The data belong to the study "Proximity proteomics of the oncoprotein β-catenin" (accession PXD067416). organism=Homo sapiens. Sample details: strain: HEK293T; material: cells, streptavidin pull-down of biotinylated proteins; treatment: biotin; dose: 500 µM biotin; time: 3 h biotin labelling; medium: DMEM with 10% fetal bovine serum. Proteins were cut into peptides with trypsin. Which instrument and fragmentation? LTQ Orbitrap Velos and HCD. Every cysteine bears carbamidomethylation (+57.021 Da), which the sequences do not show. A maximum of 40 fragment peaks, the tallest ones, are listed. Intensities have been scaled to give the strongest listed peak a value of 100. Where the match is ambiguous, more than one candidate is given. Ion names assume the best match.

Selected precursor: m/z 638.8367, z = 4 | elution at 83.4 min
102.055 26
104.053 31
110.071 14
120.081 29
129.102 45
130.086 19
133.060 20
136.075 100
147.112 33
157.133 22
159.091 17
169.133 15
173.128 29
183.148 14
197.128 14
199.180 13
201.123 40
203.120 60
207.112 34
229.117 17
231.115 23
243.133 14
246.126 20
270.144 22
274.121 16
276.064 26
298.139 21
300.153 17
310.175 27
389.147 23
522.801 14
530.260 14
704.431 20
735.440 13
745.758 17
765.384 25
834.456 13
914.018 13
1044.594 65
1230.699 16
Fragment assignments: 147.112 is y1, 834.456 is y6, 1044.594 is y8, 522.801 is y8^2, 1230.699 is y10, 231.115 is b2, 530.260 is b5, 129.102 is y1-18, 130.086 is y1-17, 203.120 is a2, 169.133 is internal VP-28, 173.128 is internal SI-28, 197.128 is internal VP, 201.123 is internal SI, 229.117 is internal DL, 300.153 is internal ADL, 102.055 is Imm-E, 104.053 is Imm-M, 110.071 is Imm-H, 120.081 is Imm-F, 136.075 is Imm-Y
Plausible peptides:
1. MVADLVENSYSISVPIFKQFHK, 90%
Calculated mass: 2551.3145 Da
Precursor error: +1.3 ppm
Share of listed intensity explained: 63%
Bond coverage: 6 of 21
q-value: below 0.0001
Protein match: Vigilin (HDLBP, Q00341)
Position in protein: 573-594
Neutral mass: 2551.318 Da
Stretches of unproven order: M1-V2, A3-L5, V6-I12, S13-V14, P15-I16, F17-H21